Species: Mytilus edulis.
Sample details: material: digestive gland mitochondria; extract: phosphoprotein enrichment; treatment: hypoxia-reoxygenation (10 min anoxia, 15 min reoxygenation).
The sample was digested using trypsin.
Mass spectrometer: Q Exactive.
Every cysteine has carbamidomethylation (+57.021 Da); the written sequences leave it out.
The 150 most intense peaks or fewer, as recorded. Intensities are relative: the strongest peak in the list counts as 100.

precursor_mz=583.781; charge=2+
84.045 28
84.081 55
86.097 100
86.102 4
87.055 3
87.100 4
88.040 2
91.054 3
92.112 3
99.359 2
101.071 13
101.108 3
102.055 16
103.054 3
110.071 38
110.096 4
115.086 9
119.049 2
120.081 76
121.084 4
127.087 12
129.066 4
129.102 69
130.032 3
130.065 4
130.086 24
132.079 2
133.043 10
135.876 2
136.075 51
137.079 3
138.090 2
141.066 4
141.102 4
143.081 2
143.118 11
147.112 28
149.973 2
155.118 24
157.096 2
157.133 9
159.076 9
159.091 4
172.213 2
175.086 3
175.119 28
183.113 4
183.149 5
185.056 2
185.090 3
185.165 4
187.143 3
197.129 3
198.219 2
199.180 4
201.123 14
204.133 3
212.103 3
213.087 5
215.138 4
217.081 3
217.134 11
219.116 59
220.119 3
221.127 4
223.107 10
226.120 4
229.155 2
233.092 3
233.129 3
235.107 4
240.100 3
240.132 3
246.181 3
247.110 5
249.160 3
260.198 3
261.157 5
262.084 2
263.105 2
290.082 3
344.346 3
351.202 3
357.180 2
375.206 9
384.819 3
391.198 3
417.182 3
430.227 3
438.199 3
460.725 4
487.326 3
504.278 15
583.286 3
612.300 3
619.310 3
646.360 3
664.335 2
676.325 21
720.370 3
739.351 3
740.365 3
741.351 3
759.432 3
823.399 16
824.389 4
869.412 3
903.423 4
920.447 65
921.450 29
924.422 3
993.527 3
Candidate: M(+15.99)VPFGDISER 99%
Mods: oxidation on M1 | Formula: C50H79N13O17S | Calculated mass: 1165.5438 Da | Explained intensity: 44% | Bonds covered: 7 of 9 | From protein: Polypeptide N-acetylgalactosaminyltransferase (MEDL_2919, A0A8S3PXW3) | Position in protein: 424-433 | Organism: Mytilus edulis | Precursor neutral mass: 1165.547 Da | Order not shown by the fragments: M1-V2, S8-E9
Peak annotations: y(1) +R at 175.119 | y(3) +SE at 391.198 | y(4) +I at 504.278 | y(5) +D at 619.310 | y(6) +G at 676.325 | y(7) +F at 823.399 | y(8) +P at 920.447 | y(8)++ at 460.725 | b(2) +M(+15.99)V at 247.110 | y(8)-NH3 at 903.423 | b(2)-CH4SO at 183.113 | a(2) at 219.116 | imm E-H2O at 84.045 | imm L/I at 86.097 | imm D at 88.040 | imm E at 102.055 | imm F at 120.081 | imm L/I iso1 at 87.100 | imm F iso1 at 121.084 | a(2) iso1 at 220.119 | y(8) iso1 at 921.450